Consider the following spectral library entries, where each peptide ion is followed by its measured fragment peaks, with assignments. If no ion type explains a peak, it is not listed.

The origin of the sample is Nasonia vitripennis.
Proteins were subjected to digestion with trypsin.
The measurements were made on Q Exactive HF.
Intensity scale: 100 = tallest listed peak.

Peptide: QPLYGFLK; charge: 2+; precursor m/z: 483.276
70.07 22 Imm-P
84.04 5 Imm-Q-17
84.08 15 Imm-K-17
86.10 100 Imm-L/I
101.07 3 a1
120.08 37 Imm-F
129.10 27 y1-18
130.09 11 y1-17
136.08 27 Imm-Y
147.11 24 y1
183.15 6 PL-28 internal
208.11 4 b2-18
209.09 9 b2-17
211.14 3 PL internal
249.16 7 LY-28 internal
260.20 9 y2
277.16 3 LY internal
368.16 2 YGF internal
464.29 13 y4
474.27 18 parent-18^2
542.26 2 b5-17
627.35 10 y5
688.35 7 b6-18
740.43 6 y6
801.42 2 b7-18
Match confidence: 99%

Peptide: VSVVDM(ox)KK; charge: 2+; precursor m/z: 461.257
72.08 100 Imm-V
84.08 16 Imm-K-17
129.10 30 y1-18
130.09 3 y1-17
147.11 9 y1
159.11 38 a2
169.10 3 b2-18
187.11 33 b2
268.17 15 b3-18
275.21 2 y2
276.14 2 M(ox)K internal
286.18 3 b3
318.67 5 y5^2
368.20 12 y6^2
391.16 2 DM(ox)K internal
411.72 23 y7^2
422.24 9 y3
473.27 2 y4-64
537.27 20 y4
572.34 10 y5-64
636.34 31 y5
671.40 6 y6-64
735.41 14 y6
758.44 8 y7-64
822.44 13 y7
Match confidence: 99%